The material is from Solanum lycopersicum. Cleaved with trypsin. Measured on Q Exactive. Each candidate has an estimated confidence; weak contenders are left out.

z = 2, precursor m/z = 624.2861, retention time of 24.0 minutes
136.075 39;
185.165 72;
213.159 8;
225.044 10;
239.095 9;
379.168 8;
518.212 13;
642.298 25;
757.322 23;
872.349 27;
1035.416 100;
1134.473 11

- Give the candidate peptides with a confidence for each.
  IVYDDSNHER (near certain)

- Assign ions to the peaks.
  136.075: Y immonium | 185.165: a2 | 213.159: b2 | 379.168: y6(2+) | 518.212: y8(2+) | 642.298: y5 | 757.322: y6 | 872.349: y7 | 1035.416: y8 | 1134.473: y9

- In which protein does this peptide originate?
  Cytochrome b-c1 complex subunit Rieske, mitochondrial (LOC101257727, A0A3Q7JLM2), residues 85 to 94.

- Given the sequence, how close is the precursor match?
  Theoretical m/z 624.2862; mass error -0.1 ppm.